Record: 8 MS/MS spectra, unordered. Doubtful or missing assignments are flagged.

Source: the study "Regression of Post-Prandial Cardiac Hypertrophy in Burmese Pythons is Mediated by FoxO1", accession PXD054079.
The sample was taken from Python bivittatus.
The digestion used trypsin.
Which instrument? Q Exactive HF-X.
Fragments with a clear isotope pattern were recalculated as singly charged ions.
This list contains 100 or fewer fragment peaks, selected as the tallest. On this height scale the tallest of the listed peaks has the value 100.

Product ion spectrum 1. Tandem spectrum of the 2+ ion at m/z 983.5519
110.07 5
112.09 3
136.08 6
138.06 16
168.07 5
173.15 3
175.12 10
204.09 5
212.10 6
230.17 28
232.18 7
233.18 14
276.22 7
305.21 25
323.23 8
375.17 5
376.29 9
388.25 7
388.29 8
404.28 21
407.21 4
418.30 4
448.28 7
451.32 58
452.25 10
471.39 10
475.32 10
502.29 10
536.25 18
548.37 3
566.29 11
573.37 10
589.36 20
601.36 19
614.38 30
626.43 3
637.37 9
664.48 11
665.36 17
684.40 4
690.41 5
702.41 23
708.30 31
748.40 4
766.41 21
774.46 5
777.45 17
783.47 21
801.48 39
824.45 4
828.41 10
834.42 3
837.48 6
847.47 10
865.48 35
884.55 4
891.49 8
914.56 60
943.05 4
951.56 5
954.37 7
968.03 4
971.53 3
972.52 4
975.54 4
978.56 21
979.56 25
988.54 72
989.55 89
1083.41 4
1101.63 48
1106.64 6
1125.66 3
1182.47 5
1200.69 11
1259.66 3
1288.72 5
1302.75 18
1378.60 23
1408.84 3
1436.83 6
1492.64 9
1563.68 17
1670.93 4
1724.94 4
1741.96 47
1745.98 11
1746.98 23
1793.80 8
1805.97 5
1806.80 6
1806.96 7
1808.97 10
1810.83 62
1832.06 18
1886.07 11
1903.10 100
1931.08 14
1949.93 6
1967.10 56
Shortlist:
- [TMTpro]-M[Oxidation]NVTVLPNYYK[TMTpro] (99%)
Modifications: a TMTpro tag on the N-terminus, oxidation on M1 and a TMTpro tag on K11; Elemental formula: C78[13C]14H146N16[15N]4O24S; Cleavages seen: 10 of 10; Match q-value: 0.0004; Species: Python bivittatus; Neutral mass: 1965.089 Da; Order not shown by the fragments: none
Fragment assignments:
mz,ion
451.32,y1
614.38,y2
777.45,y3
891.49,y4
988.54,y5
1101.63,y6
1200.69,y7
452.25,b1
566.29,b2
665.36,b3
766.41,b4
865.48,b5
978.56,b6
502.29,b2-CH4SO
601.36,b3-CH4SO
702.41,b4-CH4SO
748.40,b4-H2O
801.48,b5-CH4SO
847.47,b5-H2O
914.56,b6-CH4SO
1125.66,b8-CH4SO
1288.72,b9-CH4SO
637.37,a3
837.48,a5
375.17,internal PNY
136.08,imm(Y)
305.21,intact tag
979.56,b6 13C
989.55,y5 13C

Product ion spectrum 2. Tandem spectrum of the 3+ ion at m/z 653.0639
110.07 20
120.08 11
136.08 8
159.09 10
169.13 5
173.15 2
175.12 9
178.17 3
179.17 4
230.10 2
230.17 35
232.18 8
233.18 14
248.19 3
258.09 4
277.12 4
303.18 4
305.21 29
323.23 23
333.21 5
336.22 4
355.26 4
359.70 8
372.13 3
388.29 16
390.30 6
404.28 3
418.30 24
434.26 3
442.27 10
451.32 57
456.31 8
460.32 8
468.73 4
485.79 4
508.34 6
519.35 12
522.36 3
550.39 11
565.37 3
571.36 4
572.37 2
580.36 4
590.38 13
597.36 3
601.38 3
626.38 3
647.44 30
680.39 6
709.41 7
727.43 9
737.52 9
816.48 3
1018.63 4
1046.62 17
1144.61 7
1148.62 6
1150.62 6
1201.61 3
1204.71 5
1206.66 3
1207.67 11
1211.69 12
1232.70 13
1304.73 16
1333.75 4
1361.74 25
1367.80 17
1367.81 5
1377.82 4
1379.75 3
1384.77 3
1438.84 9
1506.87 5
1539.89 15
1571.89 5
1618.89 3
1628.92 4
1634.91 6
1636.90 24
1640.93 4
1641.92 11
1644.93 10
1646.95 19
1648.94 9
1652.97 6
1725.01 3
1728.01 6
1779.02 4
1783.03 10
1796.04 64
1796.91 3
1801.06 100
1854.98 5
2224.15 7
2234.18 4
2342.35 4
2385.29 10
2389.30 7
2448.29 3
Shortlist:
- [TMTpro]-LTAPEK[TMTpro]EEK[TMTpro] (99%)
Modifications: a TMTpro tag on the N-terminus, a TMTpro tag on K6 and a TMTpro tag on K9; Elemental formula: C69[13C]21H152N14[15N]6O26; Cleavages seen: 7 of 8; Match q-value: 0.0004; Species: Python bivittatus; Neutral mass: 1956.170 Da; Order not shown by the fragments: P4-E5
Fragment assignments:
mz,ion
451.32,y1
580.36,y2
709.41,y3
571.36,y4^2
1367.80,y6
1438.84,y7
1539.89,y8
418.30,b1
519.35,b2
590.38,b3
816.48,b5
1377.82,b7
1506.87,b8
572.37,b3-H2O
390.30,a1
305.21,intact tag

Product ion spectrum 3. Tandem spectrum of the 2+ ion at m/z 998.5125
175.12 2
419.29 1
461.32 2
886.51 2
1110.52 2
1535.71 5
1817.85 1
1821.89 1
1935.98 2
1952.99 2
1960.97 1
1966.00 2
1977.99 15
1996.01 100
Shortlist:
- [TMTpro]-RPGAAEGSPSQTYSQR (60%)
Neutral mass: 1995.010 Da
Fragment assignments:
mz,ion
175.12,y1
1110.52,y10
1535.71,y15
461.32,b1
886.51,b6
1821.89,b15
1996.01,precursor

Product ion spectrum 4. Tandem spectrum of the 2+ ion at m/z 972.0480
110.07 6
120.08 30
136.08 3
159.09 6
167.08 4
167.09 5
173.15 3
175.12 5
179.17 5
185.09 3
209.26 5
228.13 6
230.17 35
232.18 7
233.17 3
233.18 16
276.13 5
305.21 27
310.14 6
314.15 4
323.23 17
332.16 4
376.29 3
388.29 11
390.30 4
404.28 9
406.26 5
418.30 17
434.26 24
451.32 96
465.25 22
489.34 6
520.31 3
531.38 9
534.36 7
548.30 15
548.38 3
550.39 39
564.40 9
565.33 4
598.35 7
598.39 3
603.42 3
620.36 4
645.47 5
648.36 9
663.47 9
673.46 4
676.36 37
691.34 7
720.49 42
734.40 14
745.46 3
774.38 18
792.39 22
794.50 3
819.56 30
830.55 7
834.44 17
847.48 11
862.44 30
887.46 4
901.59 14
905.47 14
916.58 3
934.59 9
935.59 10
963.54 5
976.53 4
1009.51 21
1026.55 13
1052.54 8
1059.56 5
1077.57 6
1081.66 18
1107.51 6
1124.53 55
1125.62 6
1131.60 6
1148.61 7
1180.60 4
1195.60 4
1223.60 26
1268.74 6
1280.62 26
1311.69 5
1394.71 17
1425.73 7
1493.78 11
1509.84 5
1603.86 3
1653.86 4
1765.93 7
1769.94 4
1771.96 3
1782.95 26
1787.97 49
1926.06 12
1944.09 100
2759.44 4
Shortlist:
- [TMTpro]-ENQWFDVGIVK[TMTpro] (99%)
Modifications: a TMTpro tag on the N-terminus and a TMTpro tag on K11; Elemental formula: C78[13C]14H141N17[15N]4O24; Cleavages seen: 10 of 10; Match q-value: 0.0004; Species: Python bivittatus; Neutral mass: 1942.081 Da; Order not shown by the fragments: none
Fragment assignments:
mz,ion
451.32,y1
550.39,y2
663.47,y3
720.49,y4
819.56,y5
934.59,y6
1081.66,y7
1509.84,y10
434.26,b1
548.30,b2
676.36,b3
862.44,b4
1009.51,b5
1124.53,b6
1223.60,b7
1280.62,b8
916.58,y6-H2O
1107.51,b6-NH3
406.26,a1
520.31,a2
648.36,a3
834.44,a4
1195.60,a7
963.54,precursor-NH3^2
120.08,imm(F)
159.09,imm(W)
305.21,intact tag
935.59,y6 13C

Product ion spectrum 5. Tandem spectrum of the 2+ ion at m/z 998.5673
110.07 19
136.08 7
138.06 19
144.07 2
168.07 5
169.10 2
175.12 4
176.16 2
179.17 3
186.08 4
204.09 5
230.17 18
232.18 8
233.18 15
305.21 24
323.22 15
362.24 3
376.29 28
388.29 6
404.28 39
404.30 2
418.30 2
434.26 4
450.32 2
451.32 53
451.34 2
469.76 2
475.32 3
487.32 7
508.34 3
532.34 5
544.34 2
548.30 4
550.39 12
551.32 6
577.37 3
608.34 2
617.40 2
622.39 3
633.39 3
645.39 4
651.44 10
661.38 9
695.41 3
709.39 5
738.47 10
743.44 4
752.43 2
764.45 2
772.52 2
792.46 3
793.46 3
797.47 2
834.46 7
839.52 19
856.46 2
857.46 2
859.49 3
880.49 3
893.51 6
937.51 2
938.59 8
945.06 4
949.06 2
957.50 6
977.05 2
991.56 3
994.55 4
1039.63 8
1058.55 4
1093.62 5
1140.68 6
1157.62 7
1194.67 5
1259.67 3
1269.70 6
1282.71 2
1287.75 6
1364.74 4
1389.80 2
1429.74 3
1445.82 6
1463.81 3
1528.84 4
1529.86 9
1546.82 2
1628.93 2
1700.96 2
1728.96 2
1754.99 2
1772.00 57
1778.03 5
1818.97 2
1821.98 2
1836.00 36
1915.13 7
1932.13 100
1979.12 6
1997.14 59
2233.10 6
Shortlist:
- [TMTpro]-VM[Oxidation]GTFTTVTSTVK[TMTpro] (99%)
Modifications: a TMTpro tag on the N-terminus, oxidation on M2 and a TMTpro tag on K13; Elemental formula: C76[13C]14H152N16[15N]4O27S; Cleavages seen: 12 of 12; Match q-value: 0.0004; Species: Python bivittatus; Neutral mass: 1995.120 Da; Order not shown by the fragments: none
Fragment assignments:
mz,ion
451.32,y1
550.39,y2
651.44,y3
738.47,y4
839.52,y5
938.59,y6
1039.63,y7
1140.68,y8
1287.75,y9
1445.82,y11
404.28,b1
551.32,b2
608.34,b3
709.39,b4
856.46,b5
957.50,b6
1058.55,b7
1157.62,b8
487.32,b2-CH4SO
544.34,b3-CH4SO
645.39,b4-CH4SO
792.46,b5-CH4SO
893.51,b6-CH4SO
994.55,b7-CH4SO
1093.62,b8-CH4SO
1194.67,b9-CH4SO
376.29,a1
305.21,intact tag

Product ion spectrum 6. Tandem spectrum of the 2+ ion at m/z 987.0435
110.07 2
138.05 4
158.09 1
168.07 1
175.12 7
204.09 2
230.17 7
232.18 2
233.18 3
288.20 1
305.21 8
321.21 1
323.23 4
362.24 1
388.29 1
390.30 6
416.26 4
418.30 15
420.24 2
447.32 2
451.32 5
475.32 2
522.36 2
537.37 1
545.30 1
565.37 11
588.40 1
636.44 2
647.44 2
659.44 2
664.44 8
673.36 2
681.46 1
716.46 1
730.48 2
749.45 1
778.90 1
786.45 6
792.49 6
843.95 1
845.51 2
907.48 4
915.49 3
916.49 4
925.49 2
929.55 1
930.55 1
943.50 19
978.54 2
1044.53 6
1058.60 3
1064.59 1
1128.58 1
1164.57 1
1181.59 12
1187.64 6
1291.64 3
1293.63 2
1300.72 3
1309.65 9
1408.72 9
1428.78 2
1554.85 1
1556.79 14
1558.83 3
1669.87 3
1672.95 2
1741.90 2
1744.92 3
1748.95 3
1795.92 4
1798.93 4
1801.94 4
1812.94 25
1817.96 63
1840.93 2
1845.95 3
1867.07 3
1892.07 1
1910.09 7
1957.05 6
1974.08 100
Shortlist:
- [TMTpro]-LFVQHEELQEQLR (99%)
Modifications: a TMTpro tag on the N-terminus; Elemental formula: C82[13C]7H142N22[15N]2O26; Cleavages seen: 12 of 12; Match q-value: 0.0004; Species: Python bivittatus; Neutral mass: 1972.072 Da; Order not shown by the fragments: none
Fragment assignments:
mz,ion
175.12,y1
288.20,y2
416.26,y3
545.30,y4
673.36,y5
786.45,y6
915.49,y7
1044.53,y8
1181.59,y9
1309.65,y10
1408.72,y11
418.30,b1
565.37,b2
664.44,b3
792.49,b4
929.55,b5
1058.60,b6
1187.64,b7
1300.72,b8
1428.78,b9
158.09,y1-NH3
1164.57,y9-NH3
1291.64,y10-H2O
390.30,a1
537.37,a2
636.44,a3
978.54,precursor-NH3^2
110.07,imm(H)
305.21,intact tag
930.55,b5 13C

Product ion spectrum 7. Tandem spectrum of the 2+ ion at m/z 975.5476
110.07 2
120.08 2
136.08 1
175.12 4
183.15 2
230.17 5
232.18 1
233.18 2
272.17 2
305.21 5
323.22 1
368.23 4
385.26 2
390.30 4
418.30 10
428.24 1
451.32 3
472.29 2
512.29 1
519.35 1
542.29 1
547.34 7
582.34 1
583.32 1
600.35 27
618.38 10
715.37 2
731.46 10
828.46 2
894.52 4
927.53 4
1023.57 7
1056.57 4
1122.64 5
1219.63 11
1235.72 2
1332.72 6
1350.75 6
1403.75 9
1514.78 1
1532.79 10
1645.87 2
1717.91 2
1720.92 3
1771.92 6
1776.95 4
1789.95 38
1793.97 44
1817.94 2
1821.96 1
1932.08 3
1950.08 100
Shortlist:
- [TMTpro]-LEAIYEVIDQSPIR (99%)
Modifications: a TMTpro tag on the N-terminus; Elemental formula: C82[13C]7H145N19[15N]2O27; Cleavages seen: 12 of 13; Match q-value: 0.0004; Species: Python bivittatus; Neutral mass: 1949.081 Da; Order not shown by the fragments: P12-I13
Fragment assignments:
mz,ion
175.12,y1
385.26,y3
472.29,y4
600.35,y5
715.37,y6
828.46,y7
927.53,y8
1056.57,y9
1219.63,y10
1332.72,y11
1403.75,y12
1532.79,y13
418.30,b1
547.34,b2
618.38,b3
731.46,b4
894.52,b5
1023.57,b6
1122.64,b7
1235.72,b8
1350.75,b9
368.23,y3-NH3
582.34,y5-H2O
583.32,y5-NH3
1514.78,y13-H2O
1645.87,b12-NH3
390.30,a1
519.35,a2
1950.08,precursor
136.08,imm(Y)
305.21,intact tag

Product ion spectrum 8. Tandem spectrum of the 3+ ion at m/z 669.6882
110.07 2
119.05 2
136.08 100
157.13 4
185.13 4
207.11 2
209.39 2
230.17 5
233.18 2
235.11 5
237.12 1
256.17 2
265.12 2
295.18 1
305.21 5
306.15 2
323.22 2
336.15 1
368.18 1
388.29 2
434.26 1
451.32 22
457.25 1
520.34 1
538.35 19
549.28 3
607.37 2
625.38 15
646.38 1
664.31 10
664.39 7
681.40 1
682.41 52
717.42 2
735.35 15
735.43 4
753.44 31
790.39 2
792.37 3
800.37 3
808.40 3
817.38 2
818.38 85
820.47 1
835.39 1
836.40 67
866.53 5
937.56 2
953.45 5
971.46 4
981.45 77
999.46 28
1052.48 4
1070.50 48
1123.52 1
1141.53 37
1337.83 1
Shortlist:
- [TMTpro]-EDDATYAAIAGSSK[TMTpro] (99%)
Modifications: a TMTpro tag on the N-terminus and a TMTpro tag on K14; Elemental formula: C74[13C]14H141N17[15N]4O31; Cleavages seen: 13 of 13; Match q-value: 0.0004; Species: Python bivittatus; Neutral mass: 2006.043 Da; Order not shown by the fragments: none
Fragment assignments:
mz,ion
451.32,y1
538.35,y2
625.38,y3
682.41,y4
753.44,y5
866.53,y6
937.56,y7
434.26,b1
549.28,b2
664.31,b3
735.35,b4
836.40,b5
999.46,b6
1070.50,b7
1141.53,b8
520.34,y2-H2O
607.37,y3-H2O
664.39,y4-H2O
735.43,y5-H2O
818.38,b5-H2O
981.45,b6-H2O
1052.48,b7-H2O
1123.52,b8-H2O
808.40,a5
971.46,a6
157.13,internal AI-CO
185.13,internal AI
207.11,internal YA-CO
235.11,internal YA
237.12,internal TY-CO
256.17,internal AAI
265.12,internal TY
306.15,internal YAA
336.15,internal ATY
136.08,imm(Y)
305.21,intact tag